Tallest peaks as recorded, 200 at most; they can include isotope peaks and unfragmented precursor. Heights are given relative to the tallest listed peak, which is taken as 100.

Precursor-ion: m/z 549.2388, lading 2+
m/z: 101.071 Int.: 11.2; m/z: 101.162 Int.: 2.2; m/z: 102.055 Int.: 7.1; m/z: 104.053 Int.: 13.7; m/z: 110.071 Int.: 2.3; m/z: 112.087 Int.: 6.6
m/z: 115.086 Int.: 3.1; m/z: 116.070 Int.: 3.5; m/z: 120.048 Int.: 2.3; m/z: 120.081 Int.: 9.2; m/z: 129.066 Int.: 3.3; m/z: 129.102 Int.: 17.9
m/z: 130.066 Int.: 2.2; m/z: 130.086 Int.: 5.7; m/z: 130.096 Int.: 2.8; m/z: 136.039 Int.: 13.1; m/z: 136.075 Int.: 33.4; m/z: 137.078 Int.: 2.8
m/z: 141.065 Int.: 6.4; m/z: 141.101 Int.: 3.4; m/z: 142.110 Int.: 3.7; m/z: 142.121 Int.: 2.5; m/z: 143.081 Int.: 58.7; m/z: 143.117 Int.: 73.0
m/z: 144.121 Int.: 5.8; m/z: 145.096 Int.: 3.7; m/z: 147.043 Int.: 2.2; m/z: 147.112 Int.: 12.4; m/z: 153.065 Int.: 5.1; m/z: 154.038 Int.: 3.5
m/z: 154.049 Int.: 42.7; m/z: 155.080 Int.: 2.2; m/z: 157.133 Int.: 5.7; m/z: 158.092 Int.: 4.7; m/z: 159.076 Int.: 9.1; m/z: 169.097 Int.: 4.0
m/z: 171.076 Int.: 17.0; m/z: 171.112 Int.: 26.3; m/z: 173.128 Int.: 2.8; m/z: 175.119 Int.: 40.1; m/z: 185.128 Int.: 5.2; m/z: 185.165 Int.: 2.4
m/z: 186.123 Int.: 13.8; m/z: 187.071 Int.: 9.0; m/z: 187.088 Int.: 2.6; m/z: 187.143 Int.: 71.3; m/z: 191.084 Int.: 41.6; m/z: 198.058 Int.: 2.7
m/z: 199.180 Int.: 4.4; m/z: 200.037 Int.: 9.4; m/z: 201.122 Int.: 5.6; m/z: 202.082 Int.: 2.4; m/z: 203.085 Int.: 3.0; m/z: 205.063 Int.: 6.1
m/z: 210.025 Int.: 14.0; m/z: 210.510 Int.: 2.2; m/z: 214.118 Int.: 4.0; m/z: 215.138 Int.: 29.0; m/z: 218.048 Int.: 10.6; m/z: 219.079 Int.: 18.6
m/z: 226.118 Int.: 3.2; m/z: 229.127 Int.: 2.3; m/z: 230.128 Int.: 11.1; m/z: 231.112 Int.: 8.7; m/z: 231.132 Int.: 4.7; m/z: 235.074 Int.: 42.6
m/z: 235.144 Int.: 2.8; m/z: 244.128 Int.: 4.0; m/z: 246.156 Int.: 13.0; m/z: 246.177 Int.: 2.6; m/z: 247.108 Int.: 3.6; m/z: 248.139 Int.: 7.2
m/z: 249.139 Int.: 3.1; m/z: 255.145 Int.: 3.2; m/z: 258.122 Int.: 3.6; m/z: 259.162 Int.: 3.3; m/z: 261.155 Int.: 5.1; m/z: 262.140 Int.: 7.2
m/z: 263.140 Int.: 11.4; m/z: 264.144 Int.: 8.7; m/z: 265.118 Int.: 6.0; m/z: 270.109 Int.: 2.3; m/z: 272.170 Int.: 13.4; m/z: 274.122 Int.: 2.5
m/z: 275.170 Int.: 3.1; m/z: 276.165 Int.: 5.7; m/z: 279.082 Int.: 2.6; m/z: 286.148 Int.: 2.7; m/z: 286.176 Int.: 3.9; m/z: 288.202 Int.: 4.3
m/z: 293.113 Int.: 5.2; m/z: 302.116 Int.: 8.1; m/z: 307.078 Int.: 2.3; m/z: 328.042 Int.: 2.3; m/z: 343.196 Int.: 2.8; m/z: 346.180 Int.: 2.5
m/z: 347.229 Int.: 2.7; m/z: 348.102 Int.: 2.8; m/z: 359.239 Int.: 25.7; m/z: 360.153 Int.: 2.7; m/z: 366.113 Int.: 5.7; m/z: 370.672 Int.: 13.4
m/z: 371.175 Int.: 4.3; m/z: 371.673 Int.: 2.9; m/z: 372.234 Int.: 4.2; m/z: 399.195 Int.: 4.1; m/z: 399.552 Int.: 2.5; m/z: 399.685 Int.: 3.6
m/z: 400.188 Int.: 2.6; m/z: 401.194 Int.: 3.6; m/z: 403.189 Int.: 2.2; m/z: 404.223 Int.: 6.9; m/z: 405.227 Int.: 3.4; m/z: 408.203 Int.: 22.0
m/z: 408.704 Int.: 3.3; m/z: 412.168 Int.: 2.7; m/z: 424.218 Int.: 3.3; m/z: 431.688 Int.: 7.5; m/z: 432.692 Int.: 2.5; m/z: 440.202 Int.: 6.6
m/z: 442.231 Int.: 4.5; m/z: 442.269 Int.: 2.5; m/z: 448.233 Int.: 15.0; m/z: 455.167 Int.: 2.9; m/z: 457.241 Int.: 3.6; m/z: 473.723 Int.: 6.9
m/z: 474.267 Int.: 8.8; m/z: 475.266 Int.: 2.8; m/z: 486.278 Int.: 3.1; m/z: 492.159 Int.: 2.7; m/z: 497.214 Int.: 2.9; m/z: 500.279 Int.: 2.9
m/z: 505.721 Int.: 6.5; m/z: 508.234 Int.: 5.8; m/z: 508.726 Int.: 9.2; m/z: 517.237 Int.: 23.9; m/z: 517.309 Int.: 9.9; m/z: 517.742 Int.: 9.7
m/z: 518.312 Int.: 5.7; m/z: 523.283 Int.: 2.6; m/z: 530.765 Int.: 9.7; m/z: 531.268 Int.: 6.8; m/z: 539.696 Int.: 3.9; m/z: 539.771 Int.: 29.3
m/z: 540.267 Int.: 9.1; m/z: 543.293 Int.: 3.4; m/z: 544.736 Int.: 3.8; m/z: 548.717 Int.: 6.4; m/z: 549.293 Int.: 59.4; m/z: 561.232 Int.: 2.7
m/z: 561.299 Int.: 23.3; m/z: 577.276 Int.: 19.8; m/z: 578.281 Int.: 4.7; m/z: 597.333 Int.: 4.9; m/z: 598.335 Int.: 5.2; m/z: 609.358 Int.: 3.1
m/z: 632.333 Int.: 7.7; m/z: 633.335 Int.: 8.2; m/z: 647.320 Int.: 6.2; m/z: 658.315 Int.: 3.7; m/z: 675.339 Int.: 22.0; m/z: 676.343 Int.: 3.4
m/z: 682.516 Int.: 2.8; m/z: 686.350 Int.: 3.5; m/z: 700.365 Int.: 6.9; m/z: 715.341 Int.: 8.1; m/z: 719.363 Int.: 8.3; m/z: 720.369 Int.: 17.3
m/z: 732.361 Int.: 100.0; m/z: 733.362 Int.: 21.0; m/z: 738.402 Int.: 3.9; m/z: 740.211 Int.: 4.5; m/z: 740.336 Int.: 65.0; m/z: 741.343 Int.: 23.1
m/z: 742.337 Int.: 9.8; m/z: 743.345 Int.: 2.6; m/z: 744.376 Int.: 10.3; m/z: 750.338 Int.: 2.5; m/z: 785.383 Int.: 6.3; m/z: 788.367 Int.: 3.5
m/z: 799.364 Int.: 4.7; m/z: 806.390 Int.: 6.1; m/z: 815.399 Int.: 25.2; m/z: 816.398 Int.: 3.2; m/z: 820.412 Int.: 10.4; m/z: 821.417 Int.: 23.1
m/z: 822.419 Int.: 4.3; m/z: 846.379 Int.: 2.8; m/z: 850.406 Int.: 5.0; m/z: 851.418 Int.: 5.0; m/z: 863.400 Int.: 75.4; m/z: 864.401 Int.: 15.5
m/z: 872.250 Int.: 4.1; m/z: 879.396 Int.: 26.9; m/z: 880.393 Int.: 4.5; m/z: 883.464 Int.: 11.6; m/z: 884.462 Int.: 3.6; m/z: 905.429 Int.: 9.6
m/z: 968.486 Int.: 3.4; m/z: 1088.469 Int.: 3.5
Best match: SM(+15.99)MGNSDLAR
Estimated probability: 0.65
Other candidates: SMM(+15.99)GNSDLAR (0.30)
The site of the modification is ambiguous.
Source protein: Large ribosomal subunit protein uL4 C-terminal domain-containing protein (AXG93_2779s1090, A0A176W4M1) | Location: 284-293 | Species: Marchantia polymorpha | Observed mass: 1096.463 Da
Marked peaks, taking the likeliest candidate: 104.053 immonium M, 112.087 immonium R-NH3, 158.092 y1-NH3, 171.076 b2-CH4SO, 175.119 y1, 229.127 y2-NH3, 235.074 b2, 246.156 y2, 302.116 b3-CH4SO, 348.102 b3-H2O, 359.239 y3, 366.113 b3, 457.241 y4-NH3, 473.723 y9-CH4SO 2+, 474.267 y4, 475.266 y4 iso1, 505.721 y9 2+, 517.237 precursor-CH4SO 2+, 517.742 precursor-CH4SO 2+ iso1, 561.299 y5, 658.315 y6-NH3, 675.339 y6, 676.343 y6 iso1, 715.341 y7-NH3, 732.361 y7, 733.362 y7 iso1, 846.379 y8-NH3, 863.400 y8, 864.401 y8 iso1
Probable co-eluting peptide: QFTSDIQTR [z=2] - 276.165 y2, 404.223 y3, 517.309 y4, 632.333 y5, 719.363 y6, 820.412 y7

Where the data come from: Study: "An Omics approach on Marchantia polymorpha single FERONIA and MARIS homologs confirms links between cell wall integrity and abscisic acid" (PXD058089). Sampled organism(s): Marchantia polymorpha. Recorded for this sample: run type: fraction series; material: thallus with rhizoids; pooled conditions: Tak-1, Tak-2, Mpfer-1, Mpmri-1; extract: strong cation exchange fractionation; fraction: SCX fraction 5. Digestion protease: trypsin. Measured on Q Exactive Plus (HCD).